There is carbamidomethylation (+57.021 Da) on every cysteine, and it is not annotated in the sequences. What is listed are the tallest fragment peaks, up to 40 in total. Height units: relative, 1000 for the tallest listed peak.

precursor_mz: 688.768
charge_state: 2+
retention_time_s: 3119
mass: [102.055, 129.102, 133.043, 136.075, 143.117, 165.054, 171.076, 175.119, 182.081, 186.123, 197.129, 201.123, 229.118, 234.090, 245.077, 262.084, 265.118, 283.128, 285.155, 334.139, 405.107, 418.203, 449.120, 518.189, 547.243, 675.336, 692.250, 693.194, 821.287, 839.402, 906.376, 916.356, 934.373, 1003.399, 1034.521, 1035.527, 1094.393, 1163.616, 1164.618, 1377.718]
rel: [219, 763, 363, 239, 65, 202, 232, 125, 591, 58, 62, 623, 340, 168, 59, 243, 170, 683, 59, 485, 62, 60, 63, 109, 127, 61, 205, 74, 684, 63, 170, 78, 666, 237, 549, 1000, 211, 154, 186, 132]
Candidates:
1. KCQCDELCTY	confident
Formula: C54H85N15O21S3
Calculated mass: 1375.5207 Da
Share of listed intensity explained: 42%
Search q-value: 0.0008
Order taken from the database: K1-D5
Peak annotations: 102.055 = Imm-E, 133.043 = Imm-C(cam), 136.075 = Imm-Y, 182.081 = y1, 265.118 = y2-H2O, 283.128 = y2, 405.107 = int CDE, 518.189 = int CDEL, 692.250 = b5, 821.287 = b6, 906.376 = a7, 916.356 = b7-H2O, 934.373 = b7, 1094.393 = b8

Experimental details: Digestion: trypsin. Tandem mass spectra were obtained on Q Exactive Plus.